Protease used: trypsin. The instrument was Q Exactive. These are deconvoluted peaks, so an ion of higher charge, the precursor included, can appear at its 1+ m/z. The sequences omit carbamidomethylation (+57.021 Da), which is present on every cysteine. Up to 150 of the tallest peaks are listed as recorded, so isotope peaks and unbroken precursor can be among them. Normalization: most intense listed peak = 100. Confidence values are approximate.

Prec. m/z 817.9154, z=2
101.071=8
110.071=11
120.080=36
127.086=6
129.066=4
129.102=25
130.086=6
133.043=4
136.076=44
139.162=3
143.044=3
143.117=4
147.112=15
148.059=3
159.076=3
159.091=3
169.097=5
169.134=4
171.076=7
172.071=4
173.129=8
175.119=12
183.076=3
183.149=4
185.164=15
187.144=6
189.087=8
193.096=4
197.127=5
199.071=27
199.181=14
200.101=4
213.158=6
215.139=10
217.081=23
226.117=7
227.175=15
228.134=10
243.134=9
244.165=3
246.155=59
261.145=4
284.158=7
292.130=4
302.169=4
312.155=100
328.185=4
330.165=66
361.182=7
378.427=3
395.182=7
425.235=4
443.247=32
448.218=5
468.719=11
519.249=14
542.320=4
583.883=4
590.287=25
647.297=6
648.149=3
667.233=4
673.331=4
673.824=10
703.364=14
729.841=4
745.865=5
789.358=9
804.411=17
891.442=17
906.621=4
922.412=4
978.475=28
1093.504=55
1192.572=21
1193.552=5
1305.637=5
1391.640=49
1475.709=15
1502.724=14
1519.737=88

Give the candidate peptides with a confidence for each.
DTLLVDSSTIAASDAR [0.99]

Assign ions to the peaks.
ion	m/z
y1	175.119
y2	246.155
y3	361.182
y4	448.218
y5	519.249
y6	590.287
y7	703.364
y8	804.411
y9	891.442
y10	978.475
y11	1093.504
y12	1192.572
y13	1305.637
b2	217.081
b3	330.165
b4	443.247
b5	542.320
b2-H2O	199.071
b3-H2O	312.155
b4-H2O	425.235
a2	189.087
a3	302.169
int(AS)	159.076
int(LV-CO)	185.164
int(TL-CO)	187.144
int(TL-H2O)	197.127
int(LL-CO)	199.181
int(LV)	213.158
int(TL)	215.139
int(LL)	227.175
int(LVD)	328.185

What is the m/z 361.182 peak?
The ion observed at m/z 361.182 is y3. It represents the last 3 residues (DAR), charge 1+.

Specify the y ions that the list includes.
y1, y2, y3, y4, y5, y6, y7, y8, y9, y10, y11, y12 and y13.

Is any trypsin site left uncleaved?
None were missed.